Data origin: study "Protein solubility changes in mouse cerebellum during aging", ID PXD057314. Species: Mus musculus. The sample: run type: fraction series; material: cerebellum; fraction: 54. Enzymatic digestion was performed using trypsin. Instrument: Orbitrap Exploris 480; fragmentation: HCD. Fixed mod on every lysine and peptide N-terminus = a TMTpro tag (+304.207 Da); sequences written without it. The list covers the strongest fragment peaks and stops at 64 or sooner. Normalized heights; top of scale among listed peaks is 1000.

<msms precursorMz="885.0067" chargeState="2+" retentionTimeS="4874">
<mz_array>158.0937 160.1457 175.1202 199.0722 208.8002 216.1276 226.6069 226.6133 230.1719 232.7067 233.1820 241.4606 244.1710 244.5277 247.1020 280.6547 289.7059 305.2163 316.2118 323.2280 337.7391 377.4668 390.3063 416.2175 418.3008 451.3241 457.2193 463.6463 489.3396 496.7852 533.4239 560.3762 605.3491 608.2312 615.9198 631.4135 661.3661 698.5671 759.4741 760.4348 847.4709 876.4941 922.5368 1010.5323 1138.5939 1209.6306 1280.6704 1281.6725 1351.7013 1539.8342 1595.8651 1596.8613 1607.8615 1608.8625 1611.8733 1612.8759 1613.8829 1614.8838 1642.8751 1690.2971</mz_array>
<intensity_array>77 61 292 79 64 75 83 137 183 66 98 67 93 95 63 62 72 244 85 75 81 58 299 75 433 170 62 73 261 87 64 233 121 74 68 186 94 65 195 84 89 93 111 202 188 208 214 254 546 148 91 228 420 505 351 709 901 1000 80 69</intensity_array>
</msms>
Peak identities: 175.12 [y1 +R], 661.37 [y7], 760.43 [y8 +V], 847.47 [y9 +S], 1010.53 [y10 +Y], 1138.59 [y11 +Q], 1209.63 [y12 +A], 1280.67 [y13 +A], 1351.70 [y14 +A], 418.30 [b1 +I], 489.34 [b2 +A], 560.38 [b3 +A], 631.41 [b4 +A], 759.47 [b5 +Q], 922.54 [b6 +Y], 158.09 [y1-NH3], 390.31 [a1], 876.49 [precursor-NH3²⁺], 305.22 [whole tag], 1281.67 [y13 iso1]
Rank 1: IAAAQYSVTGSAVAR [0.99]
Mods: only the fixed ones; Source protein: Clathrin coat assembly protein AP180 (Snap91, Q61548); Residues: 10-24; Observed mass: 1767.999 Da; Order taken from the database: T9-A14